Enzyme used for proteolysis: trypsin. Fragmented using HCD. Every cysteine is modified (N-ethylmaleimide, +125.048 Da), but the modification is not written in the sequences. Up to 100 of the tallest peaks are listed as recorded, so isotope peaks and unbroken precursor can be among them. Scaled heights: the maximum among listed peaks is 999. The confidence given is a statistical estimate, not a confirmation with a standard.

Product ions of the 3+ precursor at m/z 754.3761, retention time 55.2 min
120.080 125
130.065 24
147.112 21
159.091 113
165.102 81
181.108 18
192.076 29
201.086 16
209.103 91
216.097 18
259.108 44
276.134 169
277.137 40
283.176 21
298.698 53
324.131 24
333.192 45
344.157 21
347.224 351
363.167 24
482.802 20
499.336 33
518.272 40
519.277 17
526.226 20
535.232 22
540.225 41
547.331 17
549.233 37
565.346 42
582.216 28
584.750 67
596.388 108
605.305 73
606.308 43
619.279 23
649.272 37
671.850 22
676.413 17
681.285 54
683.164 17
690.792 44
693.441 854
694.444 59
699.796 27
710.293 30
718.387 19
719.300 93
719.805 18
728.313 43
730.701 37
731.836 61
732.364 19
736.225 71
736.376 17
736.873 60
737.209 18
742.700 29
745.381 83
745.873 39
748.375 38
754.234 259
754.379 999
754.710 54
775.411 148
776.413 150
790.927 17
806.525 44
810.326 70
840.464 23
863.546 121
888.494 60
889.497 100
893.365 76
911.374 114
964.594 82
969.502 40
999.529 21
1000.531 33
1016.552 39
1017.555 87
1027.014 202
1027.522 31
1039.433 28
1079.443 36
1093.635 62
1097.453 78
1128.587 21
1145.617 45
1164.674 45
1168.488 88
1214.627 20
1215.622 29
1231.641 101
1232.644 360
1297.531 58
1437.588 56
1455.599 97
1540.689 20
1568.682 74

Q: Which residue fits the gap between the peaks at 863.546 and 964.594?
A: The peaks are 101.048 apart, matching threonine (T) with residue mass 101.048.

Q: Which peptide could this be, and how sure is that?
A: AHDEEVETWAETGLPPPVRK - 0.99

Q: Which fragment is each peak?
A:
y1: 147.112
y4: 499.336
y5: 596.388
y5^2+: 298.698
y6: 693.441
y6^2+: 347.224
y7: 806.525
y8: 863.546
y9: 964.594
y9^2+: 482.802
y10: 1093.635
y11: 1164.674
y14^2+: 790.927
y15^2+: 840.464
y17^2+: 969.502
y18^2+: 1027.014
y19^3+: 730.701
b2: 209.103
b3: 324.131
b5: 582.216
b6: 681.285
b7: 810.326
b8: 911.374
b9: 1097.453
b9^2+: 549.233
b10: 1168.488
b10^2+: 584.750
b11: 1297.531
b11^2+: 649.272
b12^2+: 699.796
b13: 1455.599
b13^2+: 728.313
b14: 1568.682
y6-17: 676.413
b8-18: 893.365
b9-18: 1079.443
b9-18^2+: 540.225
b12-18^2+: 690.792
b13-18: 1437.588
b13-18^2+: 719.300
a2: 181.108
a14: 1540.689
parent-18^3+: 748.375
parent^3+: 754.379
int(AE): 201.086
int(PPPVR): 547.331
imm(W): 159.091
y6 M+1: 694.444
b13-18^2+ M+1: 719.805
parent^3+ M+1: 754.710
y18^2+ M+1: 1027.522